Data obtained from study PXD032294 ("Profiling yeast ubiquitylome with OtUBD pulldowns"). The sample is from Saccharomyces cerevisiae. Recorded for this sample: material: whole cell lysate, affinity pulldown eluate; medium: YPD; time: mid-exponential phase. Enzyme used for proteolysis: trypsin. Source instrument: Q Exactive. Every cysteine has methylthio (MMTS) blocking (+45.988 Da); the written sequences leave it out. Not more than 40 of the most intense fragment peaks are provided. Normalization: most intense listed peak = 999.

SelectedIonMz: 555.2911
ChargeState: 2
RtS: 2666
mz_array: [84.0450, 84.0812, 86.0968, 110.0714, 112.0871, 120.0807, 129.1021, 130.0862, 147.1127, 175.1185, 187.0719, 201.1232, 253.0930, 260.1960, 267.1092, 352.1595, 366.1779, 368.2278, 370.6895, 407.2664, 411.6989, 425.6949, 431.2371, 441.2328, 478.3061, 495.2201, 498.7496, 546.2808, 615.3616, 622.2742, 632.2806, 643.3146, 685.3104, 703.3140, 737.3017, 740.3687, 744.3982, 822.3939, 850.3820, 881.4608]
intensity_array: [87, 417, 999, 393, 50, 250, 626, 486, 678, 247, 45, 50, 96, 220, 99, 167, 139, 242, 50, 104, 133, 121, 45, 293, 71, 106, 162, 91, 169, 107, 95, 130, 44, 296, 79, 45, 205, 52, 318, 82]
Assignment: LDHEHAFIK (confidence 0.99)
Modifications: none; Chemical formula: C51H76N14O14; Theoretical neutral mass: 1108.5665 Da; Mass error: +1.0 ppm; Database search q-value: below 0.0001; From protein: Coatomer subunit epsilon (SEC28, P40509); Neutral mass: 1108.568 Da; Order not fixed by the main ion series: none
Matched peaks: 84.05 [E-H2O immonium], 84.08 [K-NH3 immonium], 86.10 [L/I immonium], 110.07 [H immonium], 120.08 [F immonium], 129.10 [y1-H2O], 130.09 [y1-NH3], 147.11 [y1], 201.12 [a2], 253.09 [internal DH], 260.20 [y2], 267.11 [internal HE], 352.16 [b6 2+], 366.18 [b3], 407.27 [y3], 425.69 [b7 2+], 441.23 [y7 2+], 478.31 [y4], 495.22 [b4], 498.75 [y8 2+], 546.28 [precursor-H2O 2+], 615.36 [y5], 632.28 [b5], 685.31 [b6-H2O], 703.31 [b6], 744.40 [y6], 822.39 [a7], 850.38 [b7], 881.46 [y7]